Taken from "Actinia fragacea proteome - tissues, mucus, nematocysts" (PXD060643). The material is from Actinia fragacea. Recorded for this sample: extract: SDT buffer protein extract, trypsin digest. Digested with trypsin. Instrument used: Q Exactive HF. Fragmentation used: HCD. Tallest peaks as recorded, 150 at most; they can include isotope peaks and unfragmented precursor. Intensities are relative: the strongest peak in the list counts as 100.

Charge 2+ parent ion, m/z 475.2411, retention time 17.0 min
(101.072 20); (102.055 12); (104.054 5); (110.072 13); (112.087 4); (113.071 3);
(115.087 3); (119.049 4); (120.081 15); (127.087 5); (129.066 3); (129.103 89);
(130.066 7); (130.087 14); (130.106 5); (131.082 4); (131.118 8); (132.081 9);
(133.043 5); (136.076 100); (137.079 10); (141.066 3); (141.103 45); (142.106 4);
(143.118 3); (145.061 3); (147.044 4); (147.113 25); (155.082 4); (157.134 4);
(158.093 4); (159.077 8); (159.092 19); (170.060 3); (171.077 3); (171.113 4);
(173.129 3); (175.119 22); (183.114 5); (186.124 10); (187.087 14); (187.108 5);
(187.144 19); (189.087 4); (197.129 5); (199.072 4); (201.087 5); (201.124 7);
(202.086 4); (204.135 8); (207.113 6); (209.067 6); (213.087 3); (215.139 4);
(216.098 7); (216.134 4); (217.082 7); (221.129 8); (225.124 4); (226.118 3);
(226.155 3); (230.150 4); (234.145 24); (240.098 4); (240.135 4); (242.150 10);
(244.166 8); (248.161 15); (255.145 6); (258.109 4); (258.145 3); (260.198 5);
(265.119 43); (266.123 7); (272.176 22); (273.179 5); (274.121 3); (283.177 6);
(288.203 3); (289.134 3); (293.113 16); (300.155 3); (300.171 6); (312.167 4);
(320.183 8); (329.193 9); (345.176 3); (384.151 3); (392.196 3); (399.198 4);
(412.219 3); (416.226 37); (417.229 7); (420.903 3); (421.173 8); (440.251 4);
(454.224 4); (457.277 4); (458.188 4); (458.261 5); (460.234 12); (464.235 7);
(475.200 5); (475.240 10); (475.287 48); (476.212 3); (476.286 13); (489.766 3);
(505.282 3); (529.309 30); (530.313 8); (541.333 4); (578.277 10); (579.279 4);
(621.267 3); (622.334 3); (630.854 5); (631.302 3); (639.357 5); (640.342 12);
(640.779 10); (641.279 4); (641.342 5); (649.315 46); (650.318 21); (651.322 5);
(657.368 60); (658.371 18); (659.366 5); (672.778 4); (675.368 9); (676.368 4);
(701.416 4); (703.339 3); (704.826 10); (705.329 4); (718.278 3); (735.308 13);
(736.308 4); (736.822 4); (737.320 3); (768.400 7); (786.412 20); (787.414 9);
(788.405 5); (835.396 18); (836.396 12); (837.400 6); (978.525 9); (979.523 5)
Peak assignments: 101.072 -> Imm-Q, 102.055 -> Imm-E, 112.087 -> Imm-R-17, 136.076 -> Imm-Y, 137.079 -> Imm-Y iso1, 158.093 -> y1-17, 175.119 -> y1, 240.135 -> int(LSG-18), 255.145 -> y2-17, 258.145 -> int(LSG), 265.119 -> a2, 266.123 -> a2 iso1, 293.113 -> b2, 312.167 -> y3-17, 320.183 -> y6-18^2, 329.193 -> y3, 399.198 -> y4-17, 416.226 -> y4, 417.229 -> y4 iso1, 421.173 -> b3, 475.240 -> precursor^2, 529.309 -> y5, 530.313 -> y5 iso1, 639.357 -> y6-18, 640.342 -> y6-17, 641.342 -> y6-17 iso1, 657.368 -> y6, 658.371 -> y6 iso1, 768.400 -> y7-18, 786.412 -> y7, 787.414 -> y7 iso1
Peptide matches:
  YEQLSGPR (99%)
Monoisotopic mass: 948.4665 Da | Mass error: +1.2 ppm | Share of listed intensity explained: 34% | Cleavages seen: 6 of 7 | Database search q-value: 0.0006 | From protein: Uncharacterized protein LOC116308360 (LOC116308360, A0A6P8JDU1) | Residues the ladder does not order: G6-P7